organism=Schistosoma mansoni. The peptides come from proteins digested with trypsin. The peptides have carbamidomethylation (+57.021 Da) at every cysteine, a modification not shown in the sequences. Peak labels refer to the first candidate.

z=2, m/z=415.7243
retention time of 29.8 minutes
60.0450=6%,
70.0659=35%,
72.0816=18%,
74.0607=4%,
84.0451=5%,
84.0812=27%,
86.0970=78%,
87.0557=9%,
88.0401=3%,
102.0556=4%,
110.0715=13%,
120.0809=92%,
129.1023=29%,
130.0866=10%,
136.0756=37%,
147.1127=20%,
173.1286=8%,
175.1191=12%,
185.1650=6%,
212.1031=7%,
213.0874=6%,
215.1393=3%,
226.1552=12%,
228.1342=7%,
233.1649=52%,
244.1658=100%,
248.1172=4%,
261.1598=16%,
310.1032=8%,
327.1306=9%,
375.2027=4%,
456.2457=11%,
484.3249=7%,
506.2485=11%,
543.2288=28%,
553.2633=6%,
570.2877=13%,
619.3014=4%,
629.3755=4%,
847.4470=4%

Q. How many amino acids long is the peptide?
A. 7 residues long.

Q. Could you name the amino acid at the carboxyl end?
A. Residue: lysine (K).

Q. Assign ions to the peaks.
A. {"y1 +K": 147.1127, "y2 +P": 244.1658, "y4 +PD": 456.2457, "y5 +N": 570.2877, "b2 +FL": 261.1598, "b3 +N": 375.2027, "y1-18": 129.1023, "y1-17": 130.0866, "y2-18": 226.1552, "y5-17": 553.2633, "a2": 233.1649, "int(NP)": 212.1031, "int(PD)": 213.0874, "int(LN)": 228.1342, "int(NPD)": 327.1306, "imm(P)": 70.0659, "imm(K-17)": 84.0812, "imm(L/I)": 86.0970, "imm(N)": 87.0557, "imm(D)": 88.0401, "imm(F)": 120.0809}

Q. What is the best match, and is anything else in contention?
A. {"FLNPDPK": "98%"}

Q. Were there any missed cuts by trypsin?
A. No, none.

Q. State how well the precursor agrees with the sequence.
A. Using the theoretical m/z of 415.7240, one obtains an error of +0.8 ppm.

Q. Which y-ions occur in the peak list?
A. y1, y2, y4 and y5.